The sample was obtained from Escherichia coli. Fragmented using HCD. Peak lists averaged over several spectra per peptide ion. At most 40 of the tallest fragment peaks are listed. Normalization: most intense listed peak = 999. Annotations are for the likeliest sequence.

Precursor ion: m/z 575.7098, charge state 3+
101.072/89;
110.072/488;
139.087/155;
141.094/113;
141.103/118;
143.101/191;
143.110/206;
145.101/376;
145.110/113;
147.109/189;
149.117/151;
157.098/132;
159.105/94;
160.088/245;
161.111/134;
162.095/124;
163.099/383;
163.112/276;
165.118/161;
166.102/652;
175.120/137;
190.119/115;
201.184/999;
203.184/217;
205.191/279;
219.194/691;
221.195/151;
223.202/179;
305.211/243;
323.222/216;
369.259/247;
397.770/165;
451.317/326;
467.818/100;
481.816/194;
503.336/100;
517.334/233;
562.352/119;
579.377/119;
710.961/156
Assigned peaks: immonium Q = 101.072 | intact tag = 305.211 | b1^2 = 369.259 | b2^2 = 397.770 | y1 = 451.317 | b4^2 = 481.816 | b5^2 = 517.334 | y2-NH3 = 562.352 | y2 = 579.377
Candidate: (+304.21)-K(+304.21)GPAAIQK(+304.21)
Confidence in the match: very likely, 90%
Modifications: an iTRAQ 8-plex tag on the N-terminus, an iTRAQ 8-plex tag on K1 and an iTRAQ 8-plex tag on K8 | Theoretical neutral mass: 1724.1077 Da | Order not fixed by the main ion series: P3-A4